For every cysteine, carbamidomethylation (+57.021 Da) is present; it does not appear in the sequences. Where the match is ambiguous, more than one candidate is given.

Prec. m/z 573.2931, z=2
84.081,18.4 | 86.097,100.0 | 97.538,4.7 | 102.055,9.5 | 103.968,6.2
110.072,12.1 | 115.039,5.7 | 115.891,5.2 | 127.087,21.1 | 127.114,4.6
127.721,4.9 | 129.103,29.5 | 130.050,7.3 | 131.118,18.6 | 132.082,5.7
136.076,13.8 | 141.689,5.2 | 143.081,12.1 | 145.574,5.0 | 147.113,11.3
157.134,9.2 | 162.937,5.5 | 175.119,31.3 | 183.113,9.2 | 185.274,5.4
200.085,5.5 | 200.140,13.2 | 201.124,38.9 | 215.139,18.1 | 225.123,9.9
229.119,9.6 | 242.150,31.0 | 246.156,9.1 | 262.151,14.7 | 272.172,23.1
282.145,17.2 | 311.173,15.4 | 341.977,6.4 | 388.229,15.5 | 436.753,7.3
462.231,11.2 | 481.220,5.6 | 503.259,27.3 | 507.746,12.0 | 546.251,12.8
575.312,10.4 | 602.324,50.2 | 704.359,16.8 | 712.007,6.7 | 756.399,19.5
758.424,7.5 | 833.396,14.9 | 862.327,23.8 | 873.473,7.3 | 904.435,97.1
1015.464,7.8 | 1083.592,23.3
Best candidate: LQAEEISEAR
Est. probability: 0.99
Next best: nothing close
Modified residues: none
Molecular formula: C47H80N14O19
Calculated mass: 1144.5724 Da
Intensity explained: 38%
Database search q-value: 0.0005
Protein match: Uncharacterized Nudix hydrolase PA4841 (PA4841, Q9HUW9)
Organism: Pseudomonas aeruginosa
Neutral mass: 1144.572 Da
Residues whose order the peaks leave open: L1-Q2, S7-E8
Peak assignments: y1 = 175.119, y2 = 246.156, y4 = 462.231, y5 = 575.312, y6 = 704.359, y7 = 833.396, y8 = 904.435, b2 = 242.150, y9-NH3 = 1015.464, y9-H2O²⁺ = 507.746, b2-NH3 = 225.123, immonium L/I = 86.097, immonium E = 102.055

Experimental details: In terms of species, the sample is from Pseudomonas aeruginosa BWHPSA046. Lysate (1 mg/mL) incubated with CyC32yne 200 µM or DMSO overnight; click reaction with desthiobiotin-PEG3-azide; acetone precipitation; streptavidin enrichment; in-gel trypsin digestion; nanoLC-MS/MS on Q Exactive Plus (HCD). Experimental condition: strain: PAO1; material: total cell lysate; extract: streptavidin enrichment of desthiobiotin-clicked proteins. Protein cleavage by trypsin. These spectra were measured on Q Exactive Plus. Where isotope peaks gave a fragment's charge, it was converted to its singly charged m/z.